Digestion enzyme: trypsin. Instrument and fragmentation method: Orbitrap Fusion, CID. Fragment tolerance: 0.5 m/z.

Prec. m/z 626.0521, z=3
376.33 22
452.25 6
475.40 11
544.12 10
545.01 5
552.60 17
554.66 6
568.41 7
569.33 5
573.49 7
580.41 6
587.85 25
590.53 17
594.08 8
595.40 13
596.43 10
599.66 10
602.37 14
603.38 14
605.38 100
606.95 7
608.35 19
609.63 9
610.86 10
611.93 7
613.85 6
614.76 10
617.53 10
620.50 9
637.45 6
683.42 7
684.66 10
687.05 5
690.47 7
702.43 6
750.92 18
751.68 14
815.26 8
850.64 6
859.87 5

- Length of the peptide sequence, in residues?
  14 residues in total.

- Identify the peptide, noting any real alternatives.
  (+229.16)-GPPQK(+42.01)AGPVAVQVK(+229.16)
ID confidence: almost certain, 99%
Other contenders: none

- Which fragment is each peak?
  376.33: y1, 475.40: y2, 702.43: y4, 850.64: b6, 552.60: b9++, 587.85: b10++, 637.45: b11++, 750.92: b13++

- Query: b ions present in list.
  b6, b9, b10, b11 and b13.

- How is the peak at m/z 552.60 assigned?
  m/z 552.60 is assigned as b9++, that is, the first 9 residues (GPPQKAGPV), charge 2+.

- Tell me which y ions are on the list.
  y1, y2 and y4.